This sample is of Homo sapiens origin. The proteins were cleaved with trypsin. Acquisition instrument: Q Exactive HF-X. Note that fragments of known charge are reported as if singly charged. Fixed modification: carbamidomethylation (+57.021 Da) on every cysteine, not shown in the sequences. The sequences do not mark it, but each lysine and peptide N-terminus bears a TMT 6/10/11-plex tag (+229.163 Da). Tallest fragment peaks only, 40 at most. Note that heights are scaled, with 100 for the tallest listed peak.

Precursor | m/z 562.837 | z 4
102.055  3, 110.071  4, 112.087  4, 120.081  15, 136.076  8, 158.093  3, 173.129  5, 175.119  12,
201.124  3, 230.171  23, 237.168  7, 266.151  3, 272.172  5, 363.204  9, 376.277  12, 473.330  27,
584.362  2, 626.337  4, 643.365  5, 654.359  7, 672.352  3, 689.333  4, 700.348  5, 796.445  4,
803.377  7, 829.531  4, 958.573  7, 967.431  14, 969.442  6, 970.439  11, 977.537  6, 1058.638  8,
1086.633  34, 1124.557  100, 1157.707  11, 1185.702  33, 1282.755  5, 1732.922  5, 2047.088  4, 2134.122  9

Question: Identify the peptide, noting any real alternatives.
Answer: QNKEQVPPPAVEPK (99%)

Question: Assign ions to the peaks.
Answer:
1086.633,b(5)
1185.702,b(6)
473.330,y(2)
230.171,whole tag
376.277,y(1)
1157.707,a(6)
363.204,int(PPPA)
1058.638,a(5)
958.573,b(4)
237.168,y(2)²⁺
1282.755,b(7)
829.531,b(3)
102.055,imm(E)
266.151,int(PPA)
584.362,y(3)-H2O

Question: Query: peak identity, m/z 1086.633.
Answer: m/z: 1086.633 | Ion: b(5) | Description: the first 5 residues (QNKEQ), charge 1+

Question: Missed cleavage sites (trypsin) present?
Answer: Yes, 1: after K3.